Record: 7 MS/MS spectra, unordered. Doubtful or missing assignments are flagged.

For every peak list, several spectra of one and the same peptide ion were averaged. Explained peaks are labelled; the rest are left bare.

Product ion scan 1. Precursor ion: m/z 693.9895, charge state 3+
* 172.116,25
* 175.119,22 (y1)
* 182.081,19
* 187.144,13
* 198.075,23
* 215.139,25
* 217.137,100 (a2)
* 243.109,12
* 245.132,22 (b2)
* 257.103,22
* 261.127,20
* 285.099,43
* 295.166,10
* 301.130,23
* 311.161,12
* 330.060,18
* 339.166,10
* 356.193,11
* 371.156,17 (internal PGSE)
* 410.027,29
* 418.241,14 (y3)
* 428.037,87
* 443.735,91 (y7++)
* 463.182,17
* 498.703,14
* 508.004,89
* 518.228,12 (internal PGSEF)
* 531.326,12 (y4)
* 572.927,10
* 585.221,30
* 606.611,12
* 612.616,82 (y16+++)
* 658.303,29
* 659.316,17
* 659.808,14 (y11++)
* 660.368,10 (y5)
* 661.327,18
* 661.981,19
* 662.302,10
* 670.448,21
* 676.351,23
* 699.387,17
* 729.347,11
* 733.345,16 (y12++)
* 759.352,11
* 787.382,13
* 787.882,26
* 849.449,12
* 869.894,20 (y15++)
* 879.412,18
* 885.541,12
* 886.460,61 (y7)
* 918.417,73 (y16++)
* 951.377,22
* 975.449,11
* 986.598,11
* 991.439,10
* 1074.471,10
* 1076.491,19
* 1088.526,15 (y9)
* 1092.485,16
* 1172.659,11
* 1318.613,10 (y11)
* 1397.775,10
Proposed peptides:
* MLPGSEFTESDPEEIKDR (0.99)

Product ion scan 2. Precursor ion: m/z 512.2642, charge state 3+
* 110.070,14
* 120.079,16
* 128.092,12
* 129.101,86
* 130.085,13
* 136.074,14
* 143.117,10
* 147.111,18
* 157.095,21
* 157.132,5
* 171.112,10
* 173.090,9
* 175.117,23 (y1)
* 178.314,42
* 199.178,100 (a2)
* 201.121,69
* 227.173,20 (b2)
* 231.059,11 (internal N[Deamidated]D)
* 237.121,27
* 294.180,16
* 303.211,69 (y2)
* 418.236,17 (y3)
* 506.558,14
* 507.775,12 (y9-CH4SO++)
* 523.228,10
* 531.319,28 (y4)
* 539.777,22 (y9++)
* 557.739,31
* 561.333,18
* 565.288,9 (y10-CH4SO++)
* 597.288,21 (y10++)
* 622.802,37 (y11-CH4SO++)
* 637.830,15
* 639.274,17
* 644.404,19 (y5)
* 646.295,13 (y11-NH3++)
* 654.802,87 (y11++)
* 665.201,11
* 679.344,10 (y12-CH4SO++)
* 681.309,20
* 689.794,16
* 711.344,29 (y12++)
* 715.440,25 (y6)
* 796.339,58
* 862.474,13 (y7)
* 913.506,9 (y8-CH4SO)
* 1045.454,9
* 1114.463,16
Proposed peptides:
* LLN[Deamidated]DTDM[Oxidation]AIIDKR (0.99)

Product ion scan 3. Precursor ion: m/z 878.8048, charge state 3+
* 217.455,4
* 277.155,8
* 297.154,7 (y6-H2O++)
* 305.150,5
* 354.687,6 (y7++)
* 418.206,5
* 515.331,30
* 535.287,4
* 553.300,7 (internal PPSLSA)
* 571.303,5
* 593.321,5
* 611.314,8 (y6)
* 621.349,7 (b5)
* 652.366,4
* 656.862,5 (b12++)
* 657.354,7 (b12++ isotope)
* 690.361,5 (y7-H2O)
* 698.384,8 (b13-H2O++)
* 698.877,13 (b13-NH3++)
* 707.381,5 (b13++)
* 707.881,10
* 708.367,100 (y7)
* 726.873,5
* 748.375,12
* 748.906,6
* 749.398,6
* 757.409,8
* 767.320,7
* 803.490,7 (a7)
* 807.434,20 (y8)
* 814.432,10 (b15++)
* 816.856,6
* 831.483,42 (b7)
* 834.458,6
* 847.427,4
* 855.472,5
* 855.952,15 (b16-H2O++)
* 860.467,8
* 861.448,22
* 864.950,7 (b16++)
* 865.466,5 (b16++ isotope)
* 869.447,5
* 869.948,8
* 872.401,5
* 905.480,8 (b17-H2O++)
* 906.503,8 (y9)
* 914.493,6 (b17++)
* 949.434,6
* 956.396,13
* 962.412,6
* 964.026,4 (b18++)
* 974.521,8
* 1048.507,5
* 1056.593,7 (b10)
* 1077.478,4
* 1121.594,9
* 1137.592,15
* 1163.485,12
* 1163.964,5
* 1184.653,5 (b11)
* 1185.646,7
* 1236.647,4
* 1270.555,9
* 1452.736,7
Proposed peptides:
* LVHRDPLPGAQQTVN[Deamidated]TVVPPSLSAH (0.65)
* LVHRDPLPGAQ[Deamidated]QTVNTVVPPSLSAH (0.20)
Localization is not certain.

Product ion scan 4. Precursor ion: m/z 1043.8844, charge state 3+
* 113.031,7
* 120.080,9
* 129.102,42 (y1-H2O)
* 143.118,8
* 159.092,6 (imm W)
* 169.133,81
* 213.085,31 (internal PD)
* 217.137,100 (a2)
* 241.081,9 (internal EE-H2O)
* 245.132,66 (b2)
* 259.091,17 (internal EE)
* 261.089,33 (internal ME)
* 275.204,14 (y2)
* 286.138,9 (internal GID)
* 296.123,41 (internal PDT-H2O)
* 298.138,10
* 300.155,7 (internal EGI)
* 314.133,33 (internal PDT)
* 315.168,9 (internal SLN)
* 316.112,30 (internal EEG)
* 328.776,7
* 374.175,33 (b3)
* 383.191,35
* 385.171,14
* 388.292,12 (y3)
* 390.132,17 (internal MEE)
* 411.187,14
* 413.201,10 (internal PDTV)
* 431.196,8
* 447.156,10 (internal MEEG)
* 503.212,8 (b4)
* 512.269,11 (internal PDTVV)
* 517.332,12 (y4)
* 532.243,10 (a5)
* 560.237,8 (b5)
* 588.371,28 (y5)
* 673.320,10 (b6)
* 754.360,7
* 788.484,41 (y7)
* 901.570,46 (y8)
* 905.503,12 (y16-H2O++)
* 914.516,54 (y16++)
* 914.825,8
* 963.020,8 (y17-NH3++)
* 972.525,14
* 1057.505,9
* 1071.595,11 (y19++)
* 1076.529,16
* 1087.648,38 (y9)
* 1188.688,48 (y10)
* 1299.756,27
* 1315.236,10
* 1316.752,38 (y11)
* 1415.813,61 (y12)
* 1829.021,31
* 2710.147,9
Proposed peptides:
* LMEEGIDSLSLNPDTVVQTWLSLAELKK (0.99)

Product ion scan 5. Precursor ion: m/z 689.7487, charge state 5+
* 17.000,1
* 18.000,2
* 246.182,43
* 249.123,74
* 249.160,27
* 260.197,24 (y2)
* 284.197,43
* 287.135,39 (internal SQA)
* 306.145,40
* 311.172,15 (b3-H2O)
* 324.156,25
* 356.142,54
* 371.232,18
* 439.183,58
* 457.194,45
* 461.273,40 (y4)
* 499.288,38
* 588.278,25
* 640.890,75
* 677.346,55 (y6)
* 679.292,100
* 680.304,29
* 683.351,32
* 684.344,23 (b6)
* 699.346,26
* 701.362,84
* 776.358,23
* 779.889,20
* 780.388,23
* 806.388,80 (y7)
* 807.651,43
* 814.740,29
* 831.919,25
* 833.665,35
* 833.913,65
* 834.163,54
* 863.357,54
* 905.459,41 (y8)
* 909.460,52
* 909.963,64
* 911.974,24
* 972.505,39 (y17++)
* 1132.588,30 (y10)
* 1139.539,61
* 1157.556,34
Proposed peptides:
* LSQAFHAHLEETHGQIERIDQVVESESNLK (0.90)

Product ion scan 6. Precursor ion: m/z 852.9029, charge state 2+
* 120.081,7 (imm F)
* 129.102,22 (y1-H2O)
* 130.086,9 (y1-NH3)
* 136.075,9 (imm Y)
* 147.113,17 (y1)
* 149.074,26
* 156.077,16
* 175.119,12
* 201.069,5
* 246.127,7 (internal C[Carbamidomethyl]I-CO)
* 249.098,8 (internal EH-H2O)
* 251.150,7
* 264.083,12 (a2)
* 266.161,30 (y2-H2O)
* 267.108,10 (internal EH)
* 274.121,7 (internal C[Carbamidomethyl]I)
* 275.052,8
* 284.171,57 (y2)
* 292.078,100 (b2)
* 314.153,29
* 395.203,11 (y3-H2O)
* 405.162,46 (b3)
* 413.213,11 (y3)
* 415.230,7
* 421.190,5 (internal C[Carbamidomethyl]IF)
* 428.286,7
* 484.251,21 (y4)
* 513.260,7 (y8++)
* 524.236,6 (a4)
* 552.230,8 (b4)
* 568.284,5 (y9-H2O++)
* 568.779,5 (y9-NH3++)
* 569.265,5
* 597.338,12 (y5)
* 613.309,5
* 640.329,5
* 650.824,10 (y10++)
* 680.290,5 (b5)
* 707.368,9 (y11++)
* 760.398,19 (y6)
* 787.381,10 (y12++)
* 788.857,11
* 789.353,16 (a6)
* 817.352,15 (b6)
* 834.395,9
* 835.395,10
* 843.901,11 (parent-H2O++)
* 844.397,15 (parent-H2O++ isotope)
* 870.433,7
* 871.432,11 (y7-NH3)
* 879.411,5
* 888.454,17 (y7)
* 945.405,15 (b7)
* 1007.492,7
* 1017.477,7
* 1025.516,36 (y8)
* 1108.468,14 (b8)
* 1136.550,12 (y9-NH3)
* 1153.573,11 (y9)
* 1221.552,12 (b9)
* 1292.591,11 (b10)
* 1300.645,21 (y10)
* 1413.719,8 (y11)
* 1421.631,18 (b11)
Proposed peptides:
* MC[Carbamidomethyl]IFQHQYLAEHK (0.99)

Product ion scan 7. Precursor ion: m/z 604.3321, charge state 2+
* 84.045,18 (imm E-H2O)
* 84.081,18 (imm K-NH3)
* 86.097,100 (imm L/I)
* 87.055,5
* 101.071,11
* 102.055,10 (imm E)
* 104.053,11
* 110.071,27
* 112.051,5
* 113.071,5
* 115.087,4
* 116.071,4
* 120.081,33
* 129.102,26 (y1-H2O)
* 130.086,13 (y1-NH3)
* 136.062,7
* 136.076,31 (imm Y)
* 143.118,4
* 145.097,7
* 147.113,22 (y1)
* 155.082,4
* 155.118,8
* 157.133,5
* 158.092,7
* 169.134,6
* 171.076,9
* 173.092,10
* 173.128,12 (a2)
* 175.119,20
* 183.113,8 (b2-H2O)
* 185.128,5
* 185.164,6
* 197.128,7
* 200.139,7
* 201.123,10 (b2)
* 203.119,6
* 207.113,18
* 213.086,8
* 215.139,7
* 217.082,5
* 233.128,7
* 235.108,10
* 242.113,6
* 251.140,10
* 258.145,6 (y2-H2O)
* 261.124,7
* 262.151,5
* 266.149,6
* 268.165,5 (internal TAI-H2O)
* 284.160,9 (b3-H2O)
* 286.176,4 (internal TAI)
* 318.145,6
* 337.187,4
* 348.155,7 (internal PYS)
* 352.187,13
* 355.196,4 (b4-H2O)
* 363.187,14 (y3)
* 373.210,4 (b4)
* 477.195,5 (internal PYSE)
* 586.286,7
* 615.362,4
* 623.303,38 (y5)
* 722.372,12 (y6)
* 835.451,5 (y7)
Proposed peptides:
* LSTAIVPYSEK (0.99)

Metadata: This sample is of Escherichia coli origin. The fragments were produced by HCD.